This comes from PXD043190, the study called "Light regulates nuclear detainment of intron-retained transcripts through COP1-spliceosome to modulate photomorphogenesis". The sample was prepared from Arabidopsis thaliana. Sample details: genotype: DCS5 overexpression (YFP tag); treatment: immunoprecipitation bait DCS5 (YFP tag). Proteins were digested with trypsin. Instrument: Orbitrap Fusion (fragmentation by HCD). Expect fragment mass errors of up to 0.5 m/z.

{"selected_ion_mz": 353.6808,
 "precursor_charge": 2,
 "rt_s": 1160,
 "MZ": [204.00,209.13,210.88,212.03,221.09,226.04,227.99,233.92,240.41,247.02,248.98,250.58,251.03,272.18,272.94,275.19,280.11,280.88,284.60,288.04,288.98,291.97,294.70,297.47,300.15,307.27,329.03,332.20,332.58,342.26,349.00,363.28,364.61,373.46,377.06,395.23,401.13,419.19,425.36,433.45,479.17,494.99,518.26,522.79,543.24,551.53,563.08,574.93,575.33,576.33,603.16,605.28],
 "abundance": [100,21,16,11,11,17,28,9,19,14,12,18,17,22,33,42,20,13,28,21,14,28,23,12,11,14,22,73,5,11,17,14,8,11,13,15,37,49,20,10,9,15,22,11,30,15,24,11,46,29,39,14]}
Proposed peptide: MGVSGAGK
Conf.: 99%
Molecular formula: C28H51N9O10S; Backbone bonds with an ion: 6 of 7; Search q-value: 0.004; Peptide ends: one end was not made by the enzyme; Stretches of unproven order: G7-K8
Fragment assignments: 204.00 y2, 275.19 y3, 332.20 y4, 419.19 y5, 518.26 y6, 575.33 y7, 288.04 b3